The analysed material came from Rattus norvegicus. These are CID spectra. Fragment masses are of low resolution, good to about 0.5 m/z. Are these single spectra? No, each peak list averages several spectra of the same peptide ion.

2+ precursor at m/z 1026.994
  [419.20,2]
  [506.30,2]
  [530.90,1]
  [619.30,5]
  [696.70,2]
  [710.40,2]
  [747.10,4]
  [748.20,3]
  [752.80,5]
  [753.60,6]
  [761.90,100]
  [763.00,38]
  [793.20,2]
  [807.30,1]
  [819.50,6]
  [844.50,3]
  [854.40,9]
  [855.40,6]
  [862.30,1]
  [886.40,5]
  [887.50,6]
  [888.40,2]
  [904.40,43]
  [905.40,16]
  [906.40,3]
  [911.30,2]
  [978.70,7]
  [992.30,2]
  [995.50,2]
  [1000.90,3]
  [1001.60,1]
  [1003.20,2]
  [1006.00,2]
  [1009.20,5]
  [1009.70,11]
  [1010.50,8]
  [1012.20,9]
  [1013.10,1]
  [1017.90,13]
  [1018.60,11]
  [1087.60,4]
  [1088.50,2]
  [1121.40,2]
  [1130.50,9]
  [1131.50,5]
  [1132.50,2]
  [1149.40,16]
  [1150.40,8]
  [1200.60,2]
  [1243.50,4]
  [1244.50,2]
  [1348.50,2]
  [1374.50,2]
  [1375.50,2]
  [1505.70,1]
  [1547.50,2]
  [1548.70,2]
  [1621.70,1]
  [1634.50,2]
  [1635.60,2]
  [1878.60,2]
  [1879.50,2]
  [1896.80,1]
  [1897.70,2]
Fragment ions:
  419.20 y3+
  506.30 y4+
  710.40 y6+
  904.40 y8+
  696.70 y12++
  761.90 y13++
  819.50 y14++
  1149.40 b10+
  886.40 y8-H2O+
  887.50 y8-NH3+
  1130.50 y10-NH3+
  1017.90 parent-H2O++
  905.40 y8+ 13C
  1150.40 b10+ 13C
Potential peptides: {"CQALDMMISRPPGFSPFR": "high"}
PTMs: none | Formula: C90H141N25O24S3 | Theoretical neutral mass: 2051.9743 Da | Cleavages seen: 7 of 17 | Order not fixed by the main ion series: C1-L4, M7-R10, G13-F14, P16-R18